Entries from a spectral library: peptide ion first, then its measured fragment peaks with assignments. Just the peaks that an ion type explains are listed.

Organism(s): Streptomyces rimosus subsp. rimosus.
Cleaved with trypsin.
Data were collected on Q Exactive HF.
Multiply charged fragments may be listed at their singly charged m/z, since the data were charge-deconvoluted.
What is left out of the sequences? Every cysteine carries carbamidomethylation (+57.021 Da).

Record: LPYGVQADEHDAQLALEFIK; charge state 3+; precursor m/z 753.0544
183.1496 363 a2
193.0973 166 internal-YG-CO
211.1445 344 b2
221.0912 123 internal-YG
260.1974 271 y2
318.1448 351 internal-PYG
407.2659 321 y3
417.2141 191 internal-PYGV
536.3105 234 y4
649.3928 199 y5
720.4295 360 y6
833.5167 266 y7
844.4177 120 b8
855.4368 122 y15-H2O^2
961.5790 165 y8
1024.0116 485 y18^2
1032.6119 330 y9
1147.6384 425 y10
1225.5509 175 b11
1284.6979 201 y11
1413.7416 173 y12
1424.6443 578 b13
1528.7662 149 y13
1537.7324 199 b14
1581.8007 118 y14-H2O
1599.8011 344 y14
1608.7711 247 b15
1710.8405 454 y15-NH3
1727.8641 229 y15
1826.9347 160 y16
1865.9470 153 y17-H2O
1883.9502 999 y17
2144.0691 713 y19
Chance of being right: 99%

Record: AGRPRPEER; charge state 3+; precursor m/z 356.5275
84.0451 19 imm E-H2O
102.0555 14 imm E
112.0872 49 imm R-NH3
129.0664 18 b2
158.0934 14 y1-NH3
175.1194 125 y1
269.6661 24 b5^2
285.1694 22 b3
304.1629 67 y2
447.2316 20 b8^2
461.7481 23 y7-NH3^2
521.2953 20 b5-NH3
530.2604 53 y4
783.4145 169 y6
979.5101 465 y8-NH3
1067.5737 999 precursor
Chance of being right: 98%